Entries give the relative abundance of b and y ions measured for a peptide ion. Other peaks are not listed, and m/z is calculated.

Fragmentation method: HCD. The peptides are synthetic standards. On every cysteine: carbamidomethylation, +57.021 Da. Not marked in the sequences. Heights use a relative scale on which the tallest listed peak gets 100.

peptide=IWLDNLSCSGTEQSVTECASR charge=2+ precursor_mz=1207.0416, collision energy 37
262.151 18 y2
300.171 92 b2
493.219 60 y4
528.282 14 b4
622.261 17 y5
642.325 15 b5
723.309 100 y6
909.409 48 y8
1037.468 54 y9
1166.511 42 y10
1324.580 24 y12
1411.612 26 y13
1571.642 39 y14
1658.674 63 y15

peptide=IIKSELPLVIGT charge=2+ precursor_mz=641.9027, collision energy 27
120.066 6 y1
177.087 13 y2
227.175 11 b2
290.171 25 y3
355.270 3 b3
389.239 4 y4
391.245 17 b7^2+
442.302 2 b4
447.787 24 b8^2+
497.321 53 b9^2+
502.324 1 y5
553.863 8 b10^2+
571.345 9 b5
582.374 5 b11^2+
585.361 1 y11^2+
599.376 24 y6
684.429 31 b6
712.460 3 y7
781.482 3 b7
894.566 44 b8
928.535 1 y9
993.634 100 b9
1056.630 8 y10
1106.718 15 b10
1163.740 2 b11
1169.714 1 y11

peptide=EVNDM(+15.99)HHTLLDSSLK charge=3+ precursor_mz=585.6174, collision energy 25
147.113 18 y1
229.118 10 b2
434.261 16 y4
440.174 7 b7^2+
490.698 4 b8^2+
507.285 4 y9^2+
549.288 7 y5
575.814 3 y10^2+
603.782 3 b10^2+
649.332 12 y11^2+
661.296 5 b11^2+
662.372 12 y6
706.846 17 y12^2+
748.328 3 b13^2+
763.867 100 y13^2+
775.456 5 y7
804.870 3 b14^2+
813.401 5 y14^2+
876.504 6 y8
1013.563 3 y9

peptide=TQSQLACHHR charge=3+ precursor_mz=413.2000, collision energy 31
175.119 100 y1
312.178 19 y2
397.198 16 y6^2+
449.237 15 y3
504.743 24 y8^2+
609.267 21 y4
680.305 29 y5
793.389 20 y6

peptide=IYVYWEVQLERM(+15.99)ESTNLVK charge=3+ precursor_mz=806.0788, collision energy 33
147.113 22 y1
246.181 18 y2
277.155 100 b2
331.198 2 y6^2+
359.265 4 y3
376.223 21 b3
473.308 3 y4
661.388 7 y6
732.380 12 y12^2+
781.914 12 y13^2+
846.435 20 y14^2+
939.475 35 y15^2+
1021.007 32 y16^2+
1070.541 25 y17^2+
1152.073 3 y18^2+